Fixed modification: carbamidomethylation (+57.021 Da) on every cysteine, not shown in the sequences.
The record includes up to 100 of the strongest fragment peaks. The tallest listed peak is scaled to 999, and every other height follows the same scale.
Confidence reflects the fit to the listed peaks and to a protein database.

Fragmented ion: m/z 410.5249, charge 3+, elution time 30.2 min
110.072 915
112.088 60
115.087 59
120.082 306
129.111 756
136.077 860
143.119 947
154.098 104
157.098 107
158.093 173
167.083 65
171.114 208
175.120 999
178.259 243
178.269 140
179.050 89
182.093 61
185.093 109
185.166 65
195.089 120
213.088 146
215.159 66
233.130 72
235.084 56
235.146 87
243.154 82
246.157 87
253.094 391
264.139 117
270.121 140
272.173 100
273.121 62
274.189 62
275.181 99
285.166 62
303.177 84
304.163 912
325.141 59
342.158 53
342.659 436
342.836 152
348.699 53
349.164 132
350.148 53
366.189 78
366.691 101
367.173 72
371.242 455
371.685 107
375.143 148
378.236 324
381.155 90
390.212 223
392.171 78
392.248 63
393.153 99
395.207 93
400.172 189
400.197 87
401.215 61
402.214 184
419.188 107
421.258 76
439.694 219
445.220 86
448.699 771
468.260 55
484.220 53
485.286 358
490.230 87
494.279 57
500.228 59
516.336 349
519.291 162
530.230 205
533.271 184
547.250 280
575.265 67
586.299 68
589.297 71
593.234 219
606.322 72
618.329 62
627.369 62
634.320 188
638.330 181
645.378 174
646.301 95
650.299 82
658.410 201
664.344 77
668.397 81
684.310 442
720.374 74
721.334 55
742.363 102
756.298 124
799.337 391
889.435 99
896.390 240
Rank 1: AVYPDHQDER (0.99)
Intensity explained: 50%
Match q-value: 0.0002
Protein match: GTP pyrophosphokinase rsh (relA, Q2KAE8)
Protein's organism: Rhizobium etli
Identified fragments:
mz,ion
175.12,y1+
143.12,a2+
110.07,imm H
304.16,y2+
136.08,imm Y
448.70,y7++
684.31,y5+
342.66,y5++
799.34,y6+
253.09,internal DH
547.25,y4+
896.39,y7+
439.69,y7-H2O++
593.23,internal PDHQD
171.11,b2+
530.23,y8++
400.17,y6++
158.09,y1-NH3+
213.09,internal PD
185.09,internal PD-CO
419.19,y3+
381.16,internal DHQ
112.09,imm R-NH3
350.15,internal PDH

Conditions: The sample originates from Rhizobium etli CFN 42. Conditions of this sample: strain: CFN42; material: bacteroids from root nodules; setting: symbiosis with Phaseolus vulgaris; time: 18 days post-inoculation. The peptides come from proteins digested with trypsin. The spectra come from LTQ, and fragmentation was by HCD.